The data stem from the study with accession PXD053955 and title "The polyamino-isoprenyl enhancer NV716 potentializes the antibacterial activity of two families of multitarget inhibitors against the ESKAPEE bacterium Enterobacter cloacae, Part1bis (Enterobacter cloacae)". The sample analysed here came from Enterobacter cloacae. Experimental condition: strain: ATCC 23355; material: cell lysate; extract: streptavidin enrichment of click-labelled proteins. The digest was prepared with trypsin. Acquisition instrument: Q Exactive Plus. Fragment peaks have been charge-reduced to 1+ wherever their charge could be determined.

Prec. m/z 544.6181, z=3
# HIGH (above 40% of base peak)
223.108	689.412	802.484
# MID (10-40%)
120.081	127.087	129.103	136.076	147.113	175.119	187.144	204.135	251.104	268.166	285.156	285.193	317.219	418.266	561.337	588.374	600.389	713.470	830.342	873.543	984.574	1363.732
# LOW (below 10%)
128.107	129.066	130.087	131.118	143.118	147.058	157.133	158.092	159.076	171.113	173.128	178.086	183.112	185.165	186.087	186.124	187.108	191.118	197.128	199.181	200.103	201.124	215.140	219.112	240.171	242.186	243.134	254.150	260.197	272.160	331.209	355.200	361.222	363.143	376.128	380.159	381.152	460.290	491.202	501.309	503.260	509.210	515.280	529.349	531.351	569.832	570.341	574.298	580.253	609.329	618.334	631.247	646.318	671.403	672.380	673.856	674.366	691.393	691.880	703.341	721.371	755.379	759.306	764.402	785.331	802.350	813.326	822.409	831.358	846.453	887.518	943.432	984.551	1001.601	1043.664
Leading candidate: SYENHQALTGLTLGK
Reliability: almost certain, 99%
Mods: none
Theoretical neutral mass: 1630.8315 Da
Explained intensity: 49%
Bond coverage: 12 of 14
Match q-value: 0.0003
Source protein: NADPH-dependent 7-cyano-7-deazaguanine reductase (queF, A0A330GEI6)
Precursor neutral mass: 1630.832 Da
Interpreted peaks: y1-H2O+ = 129.103, y1-NH3+ = 130.087, imm Y = 136.076, int GL-CO = 143.118, y1+ = 147.113, int TG = 159.076, int GL = 171.113, y2-H2O+ = 186.124, y2-NH3+ = 187.108, int LT-CO = 187.144, int LT-H2O = 197.128, int QA = 200.103, y4-NH3++ = 201.124, y2+ = 204.135, int LT = 215.140, a2+ = 223.108, b2+ = 251.104, int LTG-H2O = 254.150, int LTG = 272.160, y3+ = 317.219, int ENH-H2O = 363.143, b6++ = 380.159, int ENH = 381.152, y4+ = 418.266, y10++ = 501.309, int ENHQ = 509.210, y5+ = 531.351, y11++ = 569.832, y6+ = 588.374, b5+ = 631.247, b6+ = 759.306, y14-NH3++ = 764.402, a7+ = 802.350, b7+ = 830.342, y9+ = 873.543, b8+ = 943.432, y10-NH3+ = 984.574, y10+ = 1001.601, y13-H2O+ = 1363.732